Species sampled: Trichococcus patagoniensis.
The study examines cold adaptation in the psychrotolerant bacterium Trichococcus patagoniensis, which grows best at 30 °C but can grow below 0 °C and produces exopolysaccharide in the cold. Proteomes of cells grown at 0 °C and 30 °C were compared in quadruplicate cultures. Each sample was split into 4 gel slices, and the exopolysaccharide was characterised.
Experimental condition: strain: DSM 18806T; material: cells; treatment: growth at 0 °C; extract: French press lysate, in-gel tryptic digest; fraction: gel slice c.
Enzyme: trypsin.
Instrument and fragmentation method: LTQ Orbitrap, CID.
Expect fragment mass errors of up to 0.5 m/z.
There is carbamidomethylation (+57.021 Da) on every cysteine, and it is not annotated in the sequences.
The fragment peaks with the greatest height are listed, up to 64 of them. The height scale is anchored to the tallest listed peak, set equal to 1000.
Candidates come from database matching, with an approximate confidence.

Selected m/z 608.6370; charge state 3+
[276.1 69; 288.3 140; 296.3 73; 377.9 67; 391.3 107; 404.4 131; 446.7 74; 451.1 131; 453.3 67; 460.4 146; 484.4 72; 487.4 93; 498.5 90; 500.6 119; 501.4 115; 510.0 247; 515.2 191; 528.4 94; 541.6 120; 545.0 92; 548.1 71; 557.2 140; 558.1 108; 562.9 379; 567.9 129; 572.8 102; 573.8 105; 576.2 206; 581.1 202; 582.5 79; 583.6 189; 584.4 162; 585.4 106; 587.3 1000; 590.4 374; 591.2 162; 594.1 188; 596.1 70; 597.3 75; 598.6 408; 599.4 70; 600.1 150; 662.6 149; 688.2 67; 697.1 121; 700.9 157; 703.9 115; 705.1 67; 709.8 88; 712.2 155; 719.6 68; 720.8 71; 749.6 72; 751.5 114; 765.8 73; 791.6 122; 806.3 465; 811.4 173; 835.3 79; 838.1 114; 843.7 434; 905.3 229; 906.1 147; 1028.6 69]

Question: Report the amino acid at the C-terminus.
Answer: Residue: arginine (R).

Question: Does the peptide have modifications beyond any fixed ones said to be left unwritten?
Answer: Yes, it is modified: oxidation on M5 and oxidation on M12.

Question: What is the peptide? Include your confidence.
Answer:
- HPAKM(ox)QPIVGSM(ox)NPER (99%)

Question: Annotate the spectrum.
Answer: 453.3 y8++ | 460.4 b8++ | 510.0 b9++ or y9++ | 515.2 y4 | 562.9 y15+++ | 572.8 b11-H2O++ | 806.3 y7 | 843.7 y15++ | 905.3 y8

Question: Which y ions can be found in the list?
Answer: y4, y7, y8 and y15.

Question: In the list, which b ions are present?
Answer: b8.